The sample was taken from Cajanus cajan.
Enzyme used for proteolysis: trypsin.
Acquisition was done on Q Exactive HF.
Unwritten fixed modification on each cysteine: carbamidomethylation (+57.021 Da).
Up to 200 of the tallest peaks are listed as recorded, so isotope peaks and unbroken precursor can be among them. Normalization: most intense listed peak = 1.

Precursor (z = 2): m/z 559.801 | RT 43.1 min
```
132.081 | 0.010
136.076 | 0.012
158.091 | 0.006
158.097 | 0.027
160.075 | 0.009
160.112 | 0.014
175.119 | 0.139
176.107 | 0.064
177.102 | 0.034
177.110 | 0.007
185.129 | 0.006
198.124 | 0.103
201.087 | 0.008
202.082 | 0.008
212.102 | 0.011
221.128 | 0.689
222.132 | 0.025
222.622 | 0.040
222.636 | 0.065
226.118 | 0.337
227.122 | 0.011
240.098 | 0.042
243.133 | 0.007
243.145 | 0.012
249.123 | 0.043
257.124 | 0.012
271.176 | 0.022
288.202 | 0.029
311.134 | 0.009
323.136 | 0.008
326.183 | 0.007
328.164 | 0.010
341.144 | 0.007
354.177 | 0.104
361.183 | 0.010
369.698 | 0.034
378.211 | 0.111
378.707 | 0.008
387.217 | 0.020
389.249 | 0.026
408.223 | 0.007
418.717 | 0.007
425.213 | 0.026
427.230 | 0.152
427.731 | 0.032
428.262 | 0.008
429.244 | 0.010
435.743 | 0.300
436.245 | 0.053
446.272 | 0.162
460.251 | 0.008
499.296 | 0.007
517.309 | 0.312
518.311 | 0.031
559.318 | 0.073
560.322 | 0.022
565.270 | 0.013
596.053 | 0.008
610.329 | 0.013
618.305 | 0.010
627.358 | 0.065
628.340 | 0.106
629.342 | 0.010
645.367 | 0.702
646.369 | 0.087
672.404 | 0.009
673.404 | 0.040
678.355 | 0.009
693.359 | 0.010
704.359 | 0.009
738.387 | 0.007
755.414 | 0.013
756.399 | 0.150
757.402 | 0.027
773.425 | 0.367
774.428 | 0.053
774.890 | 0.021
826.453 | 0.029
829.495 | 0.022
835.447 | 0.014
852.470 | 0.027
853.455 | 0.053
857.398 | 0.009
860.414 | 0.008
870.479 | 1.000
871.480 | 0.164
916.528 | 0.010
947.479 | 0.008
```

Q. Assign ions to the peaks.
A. y8 at 870.479 | y6 at 645.367 | a2 at 221.128 | y7 at 773.425 | int PQ at 226.118 | y5 at 517.309 | y8^2 at 435.743 | y8 iso1 at 871.480 | y4 at 446.272 | y8-NH3^2 at 427.230 | y7-NH3 at 756.399 | y1 at 175.119 | y7-H2O^2 at 378.211 | y6-NH3 at 628.340 | int PQQ at 354.177 | int PQ-CO at 198.124 | y6 iso1 at 646.369 | y6-H2O at 627.358 | y8-NH3 at 853.455 | y8^2 iso1 at 436.245 | y7 iso1 at 774.428 | b2 at 249.123 | y8-NH3^2 iso1 at 427.731 | y5 iso1 at 518.311 | y2 at 288.202 | y8-H2O at 852.470 | y7-NH3 iso1 at 757.402 | y3 at 389.249 | int PQQA at 425.213 | a2 iso1 at 222.132 | y2-NH3 at 271.176 | y7^2 at 387.217 | y7-H2O at 755.414 | int QQ at 257.124 | int PQ iso1 at 227.122 | y6-NH3 iso1 at 629.342 | y4-NH3 at 429.244 | b3-H2O at 328.164 | y4-H2O at 428.262 | y7-NH3^2 at 378.707 | y5-H2O at 499.296 | y1-NH3 at 158.091

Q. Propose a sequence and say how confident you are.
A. TFPQQAGTIR (confidence 99%)

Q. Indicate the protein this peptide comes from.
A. Eukaryotic translation initiation factor 5A (KK1_018520, A0A151TA75), residues 19 to 28.

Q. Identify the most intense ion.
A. At m/z 870.479 the ion is y8, which denotes the last 8 residues (PQQAGTIR), charge 1+.

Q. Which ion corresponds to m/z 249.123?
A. The peak at m/z 249.123 is assigned to b2, which represents the first 2 residues (TF), charge 1+.

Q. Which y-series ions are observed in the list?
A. y1, y2, y3, y4, y5, y6, y7 and y8.